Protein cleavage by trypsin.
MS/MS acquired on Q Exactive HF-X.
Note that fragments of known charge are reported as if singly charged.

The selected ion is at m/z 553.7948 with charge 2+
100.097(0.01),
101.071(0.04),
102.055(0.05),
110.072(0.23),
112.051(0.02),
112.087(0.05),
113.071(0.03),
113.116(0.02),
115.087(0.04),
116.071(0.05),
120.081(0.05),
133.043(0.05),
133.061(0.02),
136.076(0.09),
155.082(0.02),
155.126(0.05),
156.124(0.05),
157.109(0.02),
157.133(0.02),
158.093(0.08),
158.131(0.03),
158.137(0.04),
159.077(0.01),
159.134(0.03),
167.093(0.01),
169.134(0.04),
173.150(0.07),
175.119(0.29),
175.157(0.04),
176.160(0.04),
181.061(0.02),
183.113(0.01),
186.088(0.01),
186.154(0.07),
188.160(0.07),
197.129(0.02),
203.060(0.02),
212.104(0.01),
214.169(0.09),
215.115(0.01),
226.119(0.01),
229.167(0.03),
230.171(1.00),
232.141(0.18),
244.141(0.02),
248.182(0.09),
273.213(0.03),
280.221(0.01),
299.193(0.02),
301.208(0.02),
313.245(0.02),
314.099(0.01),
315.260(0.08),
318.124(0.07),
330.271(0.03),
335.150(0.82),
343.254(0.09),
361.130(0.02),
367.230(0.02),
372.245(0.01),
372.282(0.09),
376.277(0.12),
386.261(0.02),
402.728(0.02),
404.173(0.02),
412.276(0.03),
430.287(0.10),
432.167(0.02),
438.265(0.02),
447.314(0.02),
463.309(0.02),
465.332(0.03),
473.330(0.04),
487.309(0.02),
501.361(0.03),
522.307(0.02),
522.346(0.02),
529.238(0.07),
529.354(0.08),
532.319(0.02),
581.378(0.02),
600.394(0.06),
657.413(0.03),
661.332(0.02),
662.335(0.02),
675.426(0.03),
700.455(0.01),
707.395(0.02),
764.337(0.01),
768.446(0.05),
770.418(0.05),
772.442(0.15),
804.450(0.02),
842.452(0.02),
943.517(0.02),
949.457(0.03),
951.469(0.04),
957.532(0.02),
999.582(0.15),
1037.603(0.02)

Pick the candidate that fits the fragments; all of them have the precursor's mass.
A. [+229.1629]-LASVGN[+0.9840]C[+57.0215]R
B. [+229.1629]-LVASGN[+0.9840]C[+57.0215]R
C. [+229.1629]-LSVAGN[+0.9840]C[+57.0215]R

Choice C, [+229.1629]-LSVAGN[+0.9840]C[+57.0215]R.

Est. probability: 99%
Labelled peaks: y(1) at 175.119; y(2) at 335.150; y(7) at 764.337; b(1) at 343.254; b(2) at 430.287; b(3) at 529.354; b(4) at 600.394; b(5) at 657.413; b(6) at 772.442; y(1)-H2O at 157.109; y(1)-NH3 at 158.093; y(2)-NH3 at 318.124; y(3)-H2O at 432.167; b(2)-H2O at 412.276; a(1) at 315.260; a(3) at 501.361; Imm-R-NH3 at 112.087; Imm-C(cam) at 133.043; intact tag at 230.171